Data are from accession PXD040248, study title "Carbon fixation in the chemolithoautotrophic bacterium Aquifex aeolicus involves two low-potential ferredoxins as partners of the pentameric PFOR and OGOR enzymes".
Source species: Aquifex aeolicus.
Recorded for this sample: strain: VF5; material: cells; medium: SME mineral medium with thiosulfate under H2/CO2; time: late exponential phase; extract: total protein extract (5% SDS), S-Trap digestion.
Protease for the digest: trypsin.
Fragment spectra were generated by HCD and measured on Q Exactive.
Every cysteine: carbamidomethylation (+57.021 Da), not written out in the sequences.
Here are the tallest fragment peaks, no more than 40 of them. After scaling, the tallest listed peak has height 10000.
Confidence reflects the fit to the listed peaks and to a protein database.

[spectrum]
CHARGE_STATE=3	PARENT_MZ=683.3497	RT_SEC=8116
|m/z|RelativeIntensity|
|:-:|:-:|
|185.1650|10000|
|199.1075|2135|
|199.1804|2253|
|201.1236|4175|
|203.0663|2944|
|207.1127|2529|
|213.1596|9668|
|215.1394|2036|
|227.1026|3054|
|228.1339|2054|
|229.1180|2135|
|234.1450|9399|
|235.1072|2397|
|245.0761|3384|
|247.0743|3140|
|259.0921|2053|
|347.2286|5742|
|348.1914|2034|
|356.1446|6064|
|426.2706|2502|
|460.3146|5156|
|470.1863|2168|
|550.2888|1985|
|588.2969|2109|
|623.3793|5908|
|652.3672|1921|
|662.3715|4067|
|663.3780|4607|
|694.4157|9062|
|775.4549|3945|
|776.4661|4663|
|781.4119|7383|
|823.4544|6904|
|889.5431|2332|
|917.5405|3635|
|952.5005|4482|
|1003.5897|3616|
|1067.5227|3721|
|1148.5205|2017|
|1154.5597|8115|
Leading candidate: VIVNPEEISDEEAYLLSK, probability 0.99
Mods: none
Mass error: -4.3 ppm
Cleavages seen: 13 of 17
Stretches of unproven order: V1-I2, V3-N4, P5-E6, S17-K18
Annotated peaks: {"a2": 185.1650, "int(PE-28)": 199.1075, "int(IS)": 201.1236, "int(SD)": 203.0663, "int(AY-28)": 207.1127, "b2": 213.1596, "int(PE)": 227.1026, "y2": 234.1450, "int(AY)": 235.1072, "int(DE)": 245.0761, "int(EE)": 259.0921, "y3": 347.2286, "int(AYL)": 348.1914, "int(PEE)": 356.1446, "b4": 426.2706, "y4": 460.3146, "int(NPEE)": 470.1863, "y5": 623.3793, "b6": 652.3672, "y6": 694.4157, "b7": 781.4119, "y7": 823.4544, "y8": 952.5005, "y9": 1067.5227, "y10": 1154.5597}